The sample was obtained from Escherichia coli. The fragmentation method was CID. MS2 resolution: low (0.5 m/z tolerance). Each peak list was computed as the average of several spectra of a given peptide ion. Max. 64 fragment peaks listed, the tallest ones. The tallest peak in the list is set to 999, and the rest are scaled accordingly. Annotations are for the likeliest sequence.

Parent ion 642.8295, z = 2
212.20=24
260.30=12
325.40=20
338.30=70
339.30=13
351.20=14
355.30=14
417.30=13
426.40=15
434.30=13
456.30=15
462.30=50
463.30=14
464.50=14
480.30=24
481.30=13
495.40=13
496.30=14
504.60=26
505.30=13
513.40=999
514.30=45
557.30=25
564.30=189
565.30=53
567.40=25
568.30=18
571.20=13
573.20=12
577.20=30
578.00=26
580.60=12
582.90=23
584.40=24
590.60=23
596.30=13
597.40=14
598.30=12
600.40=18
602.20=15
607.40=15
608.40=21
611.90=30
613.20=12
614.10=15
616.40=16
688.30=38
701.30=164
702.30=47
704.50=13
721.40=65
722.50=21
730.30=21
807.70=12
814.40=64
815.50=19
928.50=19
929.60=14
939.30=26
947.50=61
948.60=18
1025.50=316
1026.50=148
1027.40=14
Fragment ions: 338.30 (y2 +YR) | 564.30 (y4 +PE) | 701.30 (y5 +H) | 814.40 (y6 +I) | 1025.50 (y8 +PN) | 513.40 (y8²⁺) | 584.40 (b5) | 721.40 (b6 +H) | 947.50 (b8 +PE) | 567.40 (b5-NH3) | 565.30 (y4 isotope) | 702.30 (y5 isotope) | 722.50 (b6 isotope) | 815.50 (y6 isotope) | 948.60 (b8 isotope) | 1026.50 (y8 isotope)
Peptide call: MKPNIHPEYR (99%)
PTMs: none | Elemental formula: C57H89N17O15S | Share of listed intensity explained: 72% | Cleavages seen: 5 of 9 | Organism: Escherichia coli | Stretches of unproven order: M1-K2, P3-N4, P7-E8, Y9-R10